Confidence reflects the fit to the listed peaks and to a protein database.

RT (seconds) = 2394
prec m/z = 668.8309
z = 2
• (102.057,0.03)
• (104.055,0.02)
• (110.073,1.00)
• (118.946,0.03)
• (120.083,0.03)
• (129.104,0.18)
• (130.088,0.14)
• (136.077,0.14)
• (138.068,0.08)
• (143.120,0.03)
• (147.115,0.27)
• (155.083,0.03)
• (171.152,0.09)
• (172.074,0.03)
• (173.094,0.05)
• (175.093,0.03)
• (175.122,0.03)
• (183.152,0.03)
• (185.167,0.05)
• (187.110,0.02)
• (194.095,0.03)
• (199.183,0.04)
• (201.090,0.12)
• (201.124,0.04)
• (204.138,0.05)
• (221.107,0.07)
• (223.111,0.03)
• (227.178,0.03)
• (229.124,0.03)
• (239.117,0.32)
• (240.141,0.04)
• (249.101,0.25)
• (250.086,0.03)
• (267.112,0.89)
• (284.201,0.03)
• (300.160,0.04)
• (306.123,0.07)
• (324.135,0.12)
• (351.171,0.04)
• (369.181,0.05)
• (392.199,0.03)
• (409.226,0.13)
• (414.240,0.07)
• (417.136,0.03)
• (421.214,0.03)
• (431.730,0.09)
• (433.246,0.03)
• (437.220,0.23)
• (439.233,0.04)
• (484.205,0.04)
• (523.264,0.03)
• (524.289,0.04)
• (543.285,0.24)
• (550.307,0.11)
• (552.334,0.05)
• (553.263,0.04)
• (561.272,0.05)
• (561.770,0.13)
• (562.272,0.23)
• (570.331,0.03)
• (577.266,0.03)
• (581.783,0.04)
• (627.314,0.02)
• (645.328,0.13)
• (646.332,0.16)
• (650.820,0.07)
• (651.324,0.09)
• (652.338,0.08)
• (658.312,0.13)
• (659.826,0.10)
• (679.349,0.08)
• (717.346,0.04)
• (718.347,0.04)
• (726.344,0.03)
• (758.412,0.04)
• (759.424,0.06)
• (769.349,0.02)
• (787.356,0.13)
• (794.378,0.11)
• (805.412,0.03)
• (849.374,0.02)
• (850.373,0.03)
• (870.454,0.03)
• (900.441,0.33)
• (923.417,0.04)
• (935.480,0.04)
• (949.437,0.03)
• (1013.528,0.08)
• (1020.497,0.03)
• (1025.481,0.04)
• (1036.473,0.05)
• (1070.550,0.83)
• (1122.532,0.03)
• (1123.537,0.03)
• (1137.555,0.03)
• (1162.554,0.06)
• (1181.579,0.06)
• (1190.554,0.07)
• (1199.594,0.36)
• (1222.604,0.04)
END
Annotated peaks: y1 147.12 | y4 414.24 | y5 543.29 | y6 658.31 | y7 787.36 | y8 900.44 | y9 1013.53 | y10 1070.55 | y11 1199.59 | b2 267.11 | b3 324.14 | b4 437.22 | b5 550.31 | b6 679.35 | b7 794.38 | b8 923.42 | b11 1190.55 | y1-H2O 129.10 | y1-NH3 130.09 | y7-H2O 769.35 | y11-H2O 1181.58 | b2-H2O 249.10 | b3-H2O 306.12 | a2 239.12 | a4 409.23 | a11 1162.55 | precursor-H2O(2+) 659.83 | int IL-CO 199.18 | int IL 227.18 | int GIL 284.20 | int EGI 300.16 | E immonium 102.06 | H immonium 110.07
Assignment: HEGILEDED(-h2o)GIK
How sure: 0.85
PTMs: dehydration on D9 | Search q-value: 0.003 | Protein match: Aldehyde-alcohol dehydrogenase (adhE, A0AB35G039) | Precursor neutral mass: 1335.647 Da

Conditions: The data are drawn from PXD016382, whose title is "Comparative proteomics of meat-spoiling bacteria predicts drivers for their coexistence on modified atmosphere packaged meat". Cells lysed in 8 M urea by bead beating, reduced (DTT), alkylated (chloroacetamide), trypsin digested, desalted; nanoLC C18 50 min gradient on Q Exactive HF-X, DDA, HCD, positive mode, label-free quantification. Conditions of this sample: material: bacterial cells; medium: meat simulation medium; time: exponential growth phase. Peptides were generated by digestion with trypsin. Instrument: Q Exactive HF-X (fragmentation by HCD).